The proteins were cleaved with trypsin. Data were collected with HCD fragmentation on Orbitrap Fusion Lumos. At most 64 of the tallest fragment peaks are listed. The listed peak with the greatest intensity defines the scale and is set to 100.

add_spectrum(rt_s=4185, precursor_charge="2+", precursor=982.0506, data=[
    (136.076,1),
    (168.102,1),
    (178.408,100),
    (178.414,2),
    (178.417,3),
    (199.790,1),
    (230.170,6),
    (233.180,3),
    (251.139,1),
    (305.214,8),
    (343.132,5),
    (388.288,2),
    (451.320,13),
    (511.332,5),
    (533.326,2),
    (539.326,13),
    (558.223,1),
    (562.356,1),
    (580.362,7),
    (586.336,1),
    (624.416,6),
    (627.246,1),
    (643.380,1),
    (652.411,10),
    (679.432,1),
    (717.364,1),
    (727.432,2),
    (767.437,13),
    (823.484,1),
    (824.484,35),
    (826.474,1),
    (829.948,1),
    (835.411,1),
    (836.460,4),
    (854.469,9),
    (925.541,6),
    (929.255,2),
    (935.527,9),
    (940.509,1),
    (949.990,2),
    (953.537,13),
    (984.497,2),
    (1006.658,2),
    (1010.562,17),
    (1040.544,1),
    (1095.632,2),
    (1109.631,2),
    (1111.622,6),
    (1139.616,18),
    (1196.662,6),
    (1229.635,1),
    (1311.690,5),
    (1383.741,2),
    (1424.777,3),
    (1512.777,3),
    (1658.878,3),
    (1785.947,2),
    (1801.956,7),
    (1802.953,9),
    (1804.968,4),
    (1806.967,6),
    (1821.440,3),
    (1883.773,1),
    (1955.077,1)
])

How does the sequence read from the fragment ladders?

Precursor m/z 982.0506 at 2+ works out to 1962.087 Da neutral mass.

The y series is read from the C-terminus and starts from water plus a proton (19.018):
y1 451.320: +432.302 = K(+304.21)
y2 580.362: +129.042 = E
y3 727.432: +147.070 = F
y4 824.484: +97.052 = P
y5 1010.562: +186.078 = W
y6 1109.631: +99.069 = V
y7 1196.662: +87.031 = S
y8 1311.690: +115.028 = D
y9 1424.777: +113.087 = L/I
MH+ minus the last y ion: 538.32 = tentatively A + Y, or F + S, or H + P, after taking off the terminal +304.21, order unknown

Reading from the N-terminal end, the b series starts at a proton (1.007):
b2 539.326: +538.319 = tentatively A + Y, or F + S, or H + P, after taking off the terminal +304.21, order unknown
b3 652.411: +113.085 = L/I
b4 767.437: +115.026 = D
b5 854.469: +87.032 = S
b6 953.537: +99.068 = V
b7 1139.616: +186.079 = W
b9 1383.741: +244.125 = tentatively F + P, or L/I + M, order unknown
b10 1512.777: +129.036 = E
Gap between the last b ion and the whole peptide (MH+, less water): 432.31 = K(+304.21)

Combined: [gap 538.319]LDSVWPFEK(tmtpro). These steps give only the mass of each gap. Leu and Ile weigh the same, so both are written L.

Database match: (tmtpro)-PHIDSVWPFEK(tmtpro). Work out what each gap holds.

The gap of 538.319 is (tmtpro)-PH, calculated 538.319.
Peptide mass: 1962.086 Da (calculated).

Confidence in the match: 0.99
Identified fragments: intact tag at 305.214, y1 at 451.320, a2 at 511.332, b2 at 539.326, y2-18 at 562.356, y2 at 580.362, a3 at 624.416, b3 at 652.411, y3 at 727.432, b4 at 767.437, y4 at 824.484, a5 at 826.474, b5-18 at 836.460, b5 at 854.469, a6 at 925.541, b6-18 at 935.527, b6 at 953.537, y5 at 1010.562, y6 at 1109.631, a7 at 1111.622, b7 at 1139.616, y7 at 1196.662, y8 at 1311.690, b9 at 1383.741, y9 at 1424.777, b10 at 1512.777